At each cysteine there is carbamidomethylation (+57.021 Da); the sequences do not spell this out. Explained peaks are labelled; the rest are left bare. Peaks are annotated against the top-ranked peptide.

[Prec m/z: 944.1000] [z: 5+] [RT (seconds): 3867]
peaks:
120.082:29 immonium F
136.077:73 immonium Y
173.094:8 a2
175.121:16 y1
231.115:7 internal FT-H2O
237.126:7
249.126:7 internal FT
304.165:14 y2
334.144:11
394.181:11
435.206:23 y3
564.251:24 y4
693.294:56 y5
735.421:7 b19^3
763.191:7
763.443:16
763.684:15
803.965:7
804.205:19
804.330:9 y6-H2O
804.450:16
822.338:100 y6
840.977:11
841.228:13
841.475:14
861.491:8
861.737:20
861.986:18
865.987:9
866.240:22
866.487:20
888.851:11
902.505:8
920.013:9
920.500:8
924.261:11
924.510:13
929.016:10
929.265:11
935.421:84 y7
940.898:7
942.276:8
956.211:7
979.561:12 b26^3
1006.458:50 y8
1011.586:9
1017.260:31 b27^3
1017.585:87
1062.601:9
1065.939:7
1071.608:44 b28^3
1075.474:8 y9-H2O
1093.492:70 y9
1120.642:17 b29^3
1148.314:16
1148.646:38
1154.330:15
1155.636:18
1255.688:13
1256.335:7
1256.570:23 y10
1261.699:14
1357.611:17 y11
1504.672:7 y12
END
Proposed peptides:
1) AENTQFVKDFLKGNIKKELFKLATTALYFTYSALEEEMER [0.90]
Elemental formula: C216H335N51O65S | Calculated monoisotopic mass: 4715.4197 Da | Precursor mass error: +9.3 ppm | Share of listed intensity explained: 56% | Cleavages seen: 15 of 39 | Source protein: Heme oxygenase 2 (HMOX2, P30519) | Position in protein: 48-87 | Organism: Homo sapiens | Residues the ladder does not order: A1-L19, F20-A26

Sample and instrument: The analysed material came from Homo sapiens. The proteins were cleaved with trypsin. For these spectra the fragmentation method was HCD.